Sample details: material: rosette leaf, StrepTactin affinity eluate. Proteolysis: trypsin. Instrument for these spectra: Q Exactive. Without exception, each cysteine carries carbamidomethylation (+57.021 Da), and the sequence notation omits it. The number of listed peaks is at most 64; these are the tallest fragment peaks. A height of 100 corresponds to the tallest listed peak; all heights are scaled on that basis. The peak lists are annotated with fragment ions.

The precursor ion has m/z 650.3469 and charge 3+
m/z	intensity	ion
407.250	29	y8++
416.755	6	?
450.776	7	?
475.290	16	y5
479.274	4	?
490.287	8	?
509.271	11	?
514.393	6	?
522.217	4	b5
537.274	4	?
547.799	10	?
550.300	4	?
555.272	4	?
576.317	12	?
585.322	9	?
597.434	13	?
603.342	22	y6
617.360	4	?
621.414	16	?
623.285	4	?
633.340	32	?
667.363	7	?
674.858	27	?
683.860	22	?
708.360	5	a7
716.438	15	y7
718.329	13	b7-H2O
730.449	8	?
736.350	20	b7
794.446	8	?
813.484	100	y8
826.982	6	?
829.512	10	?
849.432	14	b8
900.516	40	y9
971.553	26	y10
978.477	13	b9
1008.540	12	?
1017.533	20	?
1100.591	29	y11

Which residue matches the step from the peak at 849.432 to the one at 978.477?
Between the peaks lies a gap of 129.045, matching glutamate (E), for which the residue mass is 129.043.

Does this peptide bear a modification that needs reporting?
None.

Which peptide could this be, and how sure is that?
YSGVDTLLEASPLQGATVK, probability 0.99
Apparently also in the isolation window: VPTPNVSVVDLVINVEKK (3+, m/z 650.72): 509.271 b5, 617.360 y5, 730.449 y6, 794.446 b8, 829.512 y7, 1008.540 b10